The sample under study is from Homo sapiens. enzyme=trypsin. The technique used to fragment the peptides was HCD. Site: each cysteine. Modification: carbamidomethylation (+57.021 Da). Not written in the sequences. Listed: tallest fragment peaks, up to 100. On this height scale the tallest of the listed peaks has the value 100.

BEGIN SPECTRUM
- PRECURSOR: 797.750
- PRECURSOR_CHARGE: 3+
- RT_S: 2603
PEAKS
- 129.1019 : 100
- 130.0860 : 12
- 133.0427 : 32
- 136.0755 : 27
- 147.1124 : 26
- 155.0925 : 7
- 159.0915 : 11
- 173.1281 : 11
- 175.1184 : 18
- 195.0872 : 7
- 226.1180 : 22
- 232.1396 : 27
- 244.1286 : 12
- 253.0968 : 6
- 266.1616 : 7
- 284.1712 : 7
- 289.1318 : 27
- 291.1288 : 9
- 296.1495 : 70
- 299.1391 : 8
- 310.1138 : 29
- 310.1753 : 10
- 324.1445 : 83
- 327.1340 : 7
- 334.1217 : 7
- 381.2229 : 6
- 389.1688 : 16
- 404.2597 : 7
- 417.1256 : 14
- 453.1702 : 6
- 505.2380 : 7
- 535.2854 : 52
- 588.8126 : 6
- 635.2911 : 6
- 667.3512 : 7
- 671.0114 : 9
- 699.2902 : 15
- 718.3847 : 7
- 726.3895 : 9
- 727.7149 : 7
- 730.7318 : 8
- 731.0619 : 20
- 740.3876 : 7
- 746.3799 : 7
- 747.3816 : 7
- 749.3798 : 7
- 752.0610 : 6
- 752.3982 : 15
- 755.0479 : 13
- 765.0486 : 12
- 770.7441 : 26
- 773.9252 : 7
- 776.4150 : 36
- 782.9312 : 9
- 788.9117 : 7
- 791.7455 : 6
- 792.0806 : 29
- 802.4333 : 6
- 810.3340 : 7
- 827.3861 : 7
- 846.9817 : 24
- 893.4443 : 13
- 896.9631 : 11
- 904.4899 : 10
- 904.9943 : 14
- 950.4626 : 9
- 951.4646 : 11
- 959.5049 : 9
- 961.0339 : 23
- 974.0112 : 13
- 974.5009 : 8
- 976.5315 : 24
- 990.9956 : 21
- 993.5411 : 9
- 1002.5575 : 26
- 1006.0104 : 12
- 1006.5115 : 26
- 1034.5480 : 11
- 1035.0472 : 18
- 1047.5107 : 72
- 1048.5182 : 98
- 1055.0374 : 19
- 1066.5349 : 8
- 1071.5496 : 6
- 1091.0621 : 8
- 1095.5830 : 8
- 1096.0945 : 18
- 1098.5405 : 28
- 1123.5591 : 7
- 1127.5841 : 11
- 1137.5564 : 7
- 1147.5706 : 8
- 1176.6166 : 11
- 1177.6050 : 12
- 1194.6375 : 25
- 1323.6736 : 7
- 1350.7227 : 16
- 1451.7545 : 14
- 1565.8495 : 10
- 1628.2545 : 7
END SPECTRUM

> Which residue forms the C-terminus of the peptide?
Lysine (K)

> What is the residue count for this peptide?
Length: 21 residues.

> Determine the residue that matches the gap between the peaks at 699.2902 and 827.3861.
Gap 128.0959: lysine (K), residue mass 128.0950.

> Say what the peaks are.
147.11 is y1 +K | 284.17 is y2 +H | 381.22 is y3 +P | 976.53 is y9 | 1194.64 is y11 +FA | 1350.72 is y13 +GV | 726.39 is y14++ +T | 782.93 is y15++ +L | 846.98 is y16++ +K | 904.49 is y17++ +D | 961.03 is y18++ +L | 1034.55 is y19++ +M[Oxidation] | 1127.58 is y20++ +W | 752.06 is y20+++ | 324.14 is b2 +HW | 699.29 is b5 +M[Oxidation]LD | 827.39 is b6 +K | 1098.54 is b9 +LTG | 1006.01 is b18++ | 129.10 is y1-H2O | 130.09 is y1-NH3 | 266.16 is y2-H2O | 959.50 is y9-NH3 | 1176.62 is y11-H2O | 1177.61 is y11-NH3 | 588.81 is y11-H2O++ | 667.35 is y13-NH3++ | 773.93 is y15-H2O++ | 1002.56 is y19-CH4SO++ | 453.17 is b3-H2O | 635.29 is b5-CH4SO | 296.15 is a2 | 776.42 is p-CH4SO+++ | 791.75 is p-H2O+++ | 792.08 is p-NH3+++ | 159.09 is immonium W | 752.40 is y20+++ isotope | 904.99 is y17++ isotope | 1006.51 is b18++ isotope | 1035.05 is y19++ isotope

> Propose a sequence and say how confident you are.
HWM[Oxidation]LDKLTGVFAPRPSTGPHK
ID confidence: 99%